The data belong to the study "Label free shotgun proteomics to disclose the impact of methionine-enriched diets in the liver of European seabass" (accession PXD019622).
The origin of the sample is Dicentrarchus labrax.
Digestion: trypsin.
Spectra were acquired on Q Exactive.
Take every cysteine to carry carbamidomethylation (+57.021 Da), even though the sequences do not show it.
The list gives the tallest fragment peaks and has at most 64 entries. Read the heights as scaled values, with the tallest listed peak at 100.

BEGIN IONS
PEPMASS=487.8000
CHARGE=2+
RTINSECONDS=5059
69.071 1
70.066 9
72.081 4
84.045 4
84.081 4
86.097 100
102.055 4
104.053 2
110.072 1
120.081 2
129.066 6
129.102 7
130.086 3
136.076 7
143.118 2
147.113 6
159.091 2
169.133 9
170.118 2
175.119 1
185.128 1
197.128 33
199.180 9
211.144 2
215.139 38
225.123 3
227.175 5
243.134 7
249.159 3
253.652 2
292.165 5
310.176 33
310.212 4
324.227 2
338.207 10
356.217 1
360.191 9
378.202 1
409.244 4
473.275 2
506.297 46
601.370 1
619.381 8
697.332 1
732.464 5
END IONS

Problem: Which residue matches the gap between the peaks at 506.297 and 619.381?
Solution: Gap of 113.084 observed, consistent with residue mass 113.084 for leucine or isoleucine (L/I).

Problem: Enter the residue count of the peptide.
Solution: It contains 8 residues.

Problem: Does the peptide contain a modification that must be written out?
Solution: No modifications to list.

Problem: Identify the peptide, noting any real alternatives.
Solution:
#1 EILLPVYK 0.99

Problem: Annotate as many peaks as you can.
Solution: 70.066 (Imm-P), 72.081 (Imm-V), 84.045 (Imm-E-H2O), 84.081 (Imm-K-NH3), 86.097 (Imm-L/I), 102.055 (a1), 129.102 (y1-H2O), 130.086 (y1-NH3), 136.076 (Imm-Y), 147.113 (y1), 169.133 (internal-PV-CO), 197.128 (internal-PV), 199.180 (internal-IL-CO), 211.144 (internal-LP), 215.139 (a2), 225.123 (b2-H2O), 227.175 (internal-IL), 243.134 (b2), 253.652 (y4^2), 292.165 (y2-H2O), 310.176 (y2), 310.212 (internal-LPV), 324.227 (internal-LLP), 338.207 (b3-H2O), 356.217 (b3), 360.191 (internal-PVY), 409.244 (y3), 473.275 (internal-LPVY), 506.297 (y4), 619.381 (y5), 732.464 (y6)

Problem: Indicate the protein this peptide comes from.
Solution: ATP-citrate synthase (aclyb, A0A8C4EIW4), residues 567 to 574 (shared; other genes: 6).

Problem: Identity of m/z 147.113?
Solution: The identity of the m/z 147.113 peak is y1: the last residue (K), charge 1+.

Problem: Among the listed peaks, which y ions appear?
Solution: y1, y2, y3, y4, y5 and y6.